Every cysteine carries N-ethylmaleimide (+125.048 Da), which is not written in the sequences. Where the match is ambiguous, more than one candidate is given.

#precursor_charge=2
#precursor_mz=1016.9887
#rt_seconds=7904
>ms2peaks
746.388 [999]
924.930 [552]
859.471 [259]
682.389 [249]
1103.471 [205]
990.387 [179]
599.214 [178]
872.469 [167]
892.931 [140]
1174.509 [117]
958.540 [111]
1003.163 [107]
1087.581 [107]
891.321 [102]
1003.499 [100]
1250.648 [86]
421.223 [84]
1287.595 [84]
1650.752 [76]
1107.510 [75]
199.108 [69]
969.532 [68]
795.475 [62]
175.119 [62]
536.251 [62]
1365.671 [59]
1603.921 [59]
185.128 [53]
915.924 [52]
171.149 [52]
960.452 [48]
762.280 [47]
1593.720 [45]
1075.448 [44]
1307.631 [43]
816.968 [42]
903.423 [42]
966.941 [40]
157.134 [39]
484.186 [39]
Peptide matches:
- LAPTGCDYEVIPIDVM(ox)R: 99%
Modifications: oxidation on M16
Elemental formula: C89H141N21O29S2
Cleavages seen: 13 of 16
Taxon: Drosophila melanogaster
Measured neutral mass: 2031.963 Da
Order not fixed by the main ion series: P3-T4, P12-I13, V15-M16
Ions assigned: 157.134 a(2); 175.119 y(1); 185.128 b(2); 199.108 int. PT; 421.223 y(3); 484.186 int. PTGC; 536.251 y(4); 599.214 int. PTGCD; 682.389 y(6)-CH4SO; 746.388 y(6); 762.280 int. PTGCDY; 795.475 y(7)-CH4SO; 859.471 y(7); 892.931 y(15)-CH4SO^2; 915.924 y(15)-H2O^2; 924.930 y(15)^2; 958.540 y(8); 960.452 y(16)^2; 1075.448 b(9); 1087.581 y(9); 1174.509 b(10); 1250.648 y(10); 1287.595 b(11); 1365.671 y(11); 1593.720 y(12); 1650.752 y(13)

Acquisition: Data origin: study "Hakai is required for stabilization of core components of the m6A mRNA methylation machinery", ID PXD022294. The material is from Drosophila melanogaster. The sample: strain: S2R+; material: cells; silac mix: Hakai knockdown (heavy) vs lacZ control knockdown (light), forward. The proteins were cleaved with trypsin. Peptides were fragmented with HCD and the spectra were recorded on Q Exactive Plus.